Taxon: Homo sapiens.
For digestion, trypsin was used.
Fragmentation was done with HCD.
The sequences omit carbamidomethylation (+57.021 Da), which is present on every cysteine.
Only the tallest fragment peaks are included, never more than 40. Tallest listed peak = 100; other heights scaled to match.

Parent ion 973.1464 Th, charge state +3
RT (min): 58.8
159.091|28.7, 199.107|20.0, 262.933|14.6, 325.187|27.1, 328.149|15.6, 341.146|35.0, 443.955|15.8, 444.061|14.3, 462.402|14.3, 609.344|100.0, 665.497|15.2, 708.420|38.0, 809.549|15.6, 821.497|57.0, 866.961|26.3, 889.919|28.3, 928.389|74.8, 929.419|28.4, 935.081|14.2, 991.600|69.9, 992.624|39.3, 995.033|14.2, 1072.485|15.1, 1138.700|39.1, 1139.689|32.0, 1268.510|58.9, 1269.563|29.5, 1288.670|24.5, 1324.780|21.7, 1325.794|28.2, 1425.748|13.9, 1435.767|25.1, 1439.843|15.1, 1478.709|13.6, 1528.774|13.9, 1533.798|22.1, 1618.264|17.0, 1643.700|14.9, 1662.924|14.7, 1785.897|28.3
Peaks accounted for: {"159.091": "immonium W", "199.107": "b2", "325.187": "int. PLN", "328.149": "b3", "341.146": "int. PQD", "609.344": "y5", "821.497": "y7", "928.389": "b9", "991.600": "y9", "995.033": "y17++", "1268.510": "b12"}
Peptide matches:
1. TPEPESSEAPQDPLNWFGILVPHSLR with an M+1 precursor, 0.65
2. TPEPESSEAPQDPLN[Deamidated]WFGILVPHSLR, 0.20
3. TPEPESSEAPQ[Deamidated]DPLNWFGILVPHSLR, 0.05
Protein match: Vacuolar ATPase assembly protein VMA22 (VMA22, Q96NT0)
Neutral mass: 2916.417 Da (M+1 peak)